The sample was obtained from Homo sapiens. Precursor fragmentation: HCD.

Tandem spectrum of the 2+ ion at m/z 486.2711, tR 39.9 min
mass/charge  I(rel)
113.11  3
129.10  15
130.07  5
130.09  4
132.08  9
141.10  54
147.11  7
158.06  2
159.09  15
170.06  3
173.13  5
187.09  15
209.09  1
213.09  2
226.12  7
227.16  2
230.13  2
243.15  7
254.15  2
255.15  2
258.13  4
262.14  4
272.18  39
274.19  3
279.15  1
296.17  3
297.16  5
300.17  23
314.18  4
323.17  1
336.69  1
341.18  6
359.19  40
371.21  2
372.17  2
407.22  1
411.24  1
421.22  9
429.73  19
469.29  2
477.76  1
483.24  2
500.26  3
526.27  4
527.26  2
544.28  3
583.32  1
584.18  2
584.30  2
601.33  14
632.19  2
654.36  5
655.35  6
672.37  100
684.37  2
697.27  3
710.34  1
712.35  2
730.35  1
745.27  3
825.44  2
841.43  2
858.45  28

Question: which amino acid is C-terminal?
Lysine, i.e. K.

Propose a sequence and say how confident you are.
* LWANKPDK [high, 99%]

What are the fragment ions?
{"129.10": "y1-H2O", "130.09": "y1-NH3", "147.11": "y1", "159.09": "immonium W", "213.09": "internal PD", "230.13": "internal WA-CO", "243.15": "internal NK", "258.13": "internal WA", "262.14": "y2", "272.18": "a2", "300.17": "b2", "314.18": "internal ANK", "336.69": "y6^2", "341.18": "y3-H2O", "359.19": "y3", "371.21": "b3", "372.17": "internal WAN", "411.24": "internal ANKP", "421.22": "y7-NH3^2", "429.73": "y7^2", "477.76": "parent-NH3^2", "500.26": "internal WANK", "583.32": "y5-H2O", "584.30": "y5-NH3", "601.33": "y5", "654.36": "y6-H2O", "655.35": "y6-NH3", "672.37": "y6", "825.44": "b7", "841.43": "y7-NH3", "858.45": "y7"}

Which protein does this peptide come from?
Sorting nexin-1 (SNX1, Q13596), residues 438 to 445.

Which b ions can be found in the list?
b2, b3 and b7.

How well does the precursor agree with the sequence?
The calculated value is m/z 486.2691, and the resulting error is +4.1 ppm.

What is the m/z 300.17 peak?
The ion observed at m/z 300.17 is b2. It represents the first 2 residues (LW), charge 1+.